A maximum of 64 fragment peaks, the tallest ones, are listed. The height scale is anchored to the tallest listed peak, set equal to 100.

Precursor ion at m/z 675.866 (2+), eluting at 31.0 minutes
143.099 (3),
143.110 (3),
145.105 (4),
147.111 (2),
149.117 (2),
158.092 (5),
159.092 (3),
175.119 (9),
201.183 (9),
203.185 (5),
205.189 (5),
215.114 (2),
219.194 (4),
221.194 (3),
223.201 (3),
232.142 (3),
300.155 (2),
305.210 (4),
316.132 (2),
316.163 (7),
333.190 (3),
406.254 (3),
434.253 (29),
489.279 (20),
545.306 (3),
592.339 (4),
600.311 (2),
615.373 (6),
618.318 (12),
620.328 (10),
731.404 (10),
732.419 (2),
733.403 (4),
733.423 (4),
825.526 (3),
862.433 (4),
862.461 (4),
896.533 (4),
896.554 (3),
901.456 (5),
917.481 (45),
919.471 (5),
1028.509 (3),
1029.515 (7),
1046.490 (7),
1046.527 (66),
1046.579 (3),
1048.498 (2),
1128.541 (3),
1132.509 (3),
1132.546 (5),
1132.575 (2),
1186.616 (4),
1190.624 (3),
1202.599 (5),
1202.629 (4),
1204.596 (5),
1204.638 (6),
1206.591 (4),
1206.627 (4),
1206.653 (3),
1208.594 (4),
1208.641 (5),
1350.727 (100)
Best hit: (itraq8)-EWIEGVTGR
ID confidence: 99%
Alternatives: -
Modifications: an iTRAQ 8-plex tag on the N-terminus | Formula: C53[13C]7H95N16[15N]O18 | Monoisotopic mass: 1349.7246 Da | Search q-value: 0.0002 | Measured neutral mass: 1349.717 Da | Stretches of unproven order: none
Fragment assignments: 158.092 y1-NH3+, 159.092 imm. W, 175.119 y1+, 215.114 y2-NH3+, 232.142 y2+, 300.155 internal IEG, 305.210 cleaved tag, 316.163 y3-NH3+, 333.190 y3+, 406.254 a1+, 434.253 b1+, 489.279 y5+, 592.339 a2+, 600.311 y6-H2O+, 618.318 y6+, 620.328 b2+, 731.404 y7+, 733.423 b3+, 862.461 b4+, 901.456 b5-H2O+, 917.481 y8+, 919.471 b5+, 1350.727 precursor+

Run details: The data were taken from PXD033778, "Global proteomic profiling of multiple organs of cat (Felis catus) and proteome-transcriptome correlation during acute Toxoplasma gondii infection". Sample organism: Felis catus. Recorded for this sample: time: 7 days post-infection. Enzyme used for proteolysis: trypsin. Spectrometer: TripleTOF 5600.